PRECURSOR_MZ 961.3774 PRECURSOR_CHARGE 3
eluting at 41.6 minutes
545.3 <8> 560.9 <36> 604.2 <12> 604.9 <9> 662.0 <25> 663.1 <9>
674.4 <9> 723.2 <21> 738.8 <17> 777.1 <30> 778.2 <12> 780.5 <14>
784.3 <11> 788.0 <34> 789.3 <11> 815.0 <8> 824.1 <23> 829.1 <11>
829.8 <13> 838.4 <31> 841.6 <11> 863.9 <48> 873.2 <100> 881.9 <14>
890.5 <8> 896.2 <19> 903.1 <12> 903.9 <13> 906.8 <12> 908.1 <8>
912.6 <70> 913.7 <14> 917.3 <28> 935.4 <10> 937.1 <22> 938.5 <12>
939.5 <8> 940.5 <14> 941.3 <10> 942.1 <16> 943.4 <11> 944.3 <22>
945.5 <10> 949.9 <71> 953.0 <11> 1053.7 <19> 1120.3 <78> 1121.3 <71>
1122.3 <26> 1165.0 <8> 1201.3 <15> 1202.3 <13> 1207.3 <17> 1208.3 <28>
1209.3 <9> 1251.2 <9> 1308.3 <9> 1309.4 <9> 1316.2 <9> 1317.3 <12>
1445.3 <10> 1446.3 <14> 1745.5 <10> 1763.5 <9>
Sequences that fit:
1) [TMT6plex]-NS[Phospho]C[Carbamidomethyl]QDSEADEETSPVFDEQDDR 0.45
2) [TMT6plex]-NSC[Carbamidomethyl]QDS[Phospho]EADEETSPVFDEQDDR 0.45
These differ only in where the modification sits.
From protein: Poly(ADP-ribose) glycohydrolase (Parg, O88622) | Position in protein: 306-327 | Organism: Mus musculus
What each peak is for the first candidate: 1120.3 is y9+, 560.9 is y9++, 788.0 is b11++, 838.4 is b12++, 777.1 is y6+, 662.0 is y5+, 1053.7 is b16++, 1207.3 is y10+, 738.8 is b11-H3PO4++, 1201.3 is b8+, 881.9 is b13++, 1202.3 is b8+ isotope, 903.1 is b6-H3PO4+, 604.2 is y10++, 778.2 is y6+ isotope, 829.1 is b12-H2O++, 789.3 is b12-H3PO4++, 841.6 is y14++, 1745.5 is b13-NH3+, 1445.3 is b10+, 663.1 is y5+ isotope, 1316.2 is b9+, 1308.3 is y11+, 1309.4 is y11+ isotope

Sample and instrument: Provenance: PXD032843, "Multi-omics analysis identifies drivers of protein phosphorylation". The analysed material came from Mus musculus. Sample conditions: strain: Collaborative Cross strains (mixed in multiplex); material: liver; treatment: fasted 6 hours; extract: Fe-NTA phosphopeptide enrichment; multiplexed samples: male and female mice of 58 Collaborative Cross strains plus pooled reference. Digestion of the proteins employed trypsin. The spectra were recorded with CID fragmentation. Fragments were measured at unit resolution, so match them within 0.5 m/z.